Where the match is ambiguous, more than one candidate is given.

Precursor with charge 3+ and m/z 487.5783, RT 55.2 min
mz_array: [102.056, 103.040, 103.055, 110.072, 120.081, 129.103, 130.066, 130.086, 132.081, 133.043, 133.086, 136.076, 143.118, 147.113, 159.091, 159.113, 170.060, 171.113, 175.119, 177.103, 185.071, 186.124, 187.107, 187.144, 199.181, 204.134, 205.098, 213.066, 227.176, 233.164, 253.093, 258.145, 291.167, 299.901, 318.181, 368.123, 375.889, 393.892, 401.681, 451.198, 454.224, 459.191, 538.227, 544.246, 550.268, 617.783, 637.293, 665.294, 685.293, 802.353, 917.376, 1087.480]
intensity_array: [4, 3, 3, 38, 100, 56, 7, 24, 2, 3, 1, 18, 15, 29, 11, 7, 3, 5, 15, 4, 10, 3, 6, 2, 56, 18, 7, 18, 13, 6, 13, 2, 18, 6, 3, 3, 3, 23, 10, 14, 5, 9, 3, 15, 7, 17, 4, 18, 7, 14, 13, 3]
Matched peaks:
110.072	imm H
120.081	imm F
129.103	y1-H2O
130.086	y1-NH3
133.043	imm C(cam)
143.118	internal-GL-CO
147.113	y1
171.113	internal-GL
177.103	internal-FG-CO
186.124	y2-H2O
187.107	y2-NH3
199.181	a2
204.134	y2
205.098	internal-FG
227.176	b2
253.093	internal-DH
291.167	y3
318.181	internal-LFG
368.123	internal-DHD
401.681	y7++
451.198	y4
459.191	y8++
544.246	y10++
550.268	y5
617.783	y11++
665.294	y6
802.353	y7
917.376	y8
1087.480	y10
Candidate peptides:
  LLFGLDHDVC(+57.02)SGK (prob. 99%)
Mods: carbamidomethylation on C10
Formula: C64H101N17O20S
Calculated monoisotopic mass: 1459.7129 Da
Explained intensity: 77%
Backbone bonds with an ion: 10 of 12
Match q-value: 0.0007
Residues the ladder does not order: G4-L5

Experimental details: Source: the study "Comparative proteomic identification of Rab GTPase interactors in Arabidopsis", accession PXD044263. The sample comes from Arabidopsis thaliana. The study sought candidate interactors of post-Golgi Rab GTPases in Arabidopsis roots. GFP-tagged RAB-A5c, RAB-A2a and RAB-G3f were pulled down with anti-GFP beads from crosslinked microsomes, with untagged wild-type Col-0 plants as control, about three replicates per line. Interactor lists were ranked by comparing the proteomes. The sample: strain: Col-0; material: roots; treatment: naphthyl acetic acid; dose: 5 µM; time: 3 days after treatment (17 days growth); medium: 0.3x Murashige and Skoog, 1% sucrose, liquid; extract: anti-GFP co-immunoprecipitation of crosslinked microsomes. Cleaved with trypsin. Run on Q Exactive.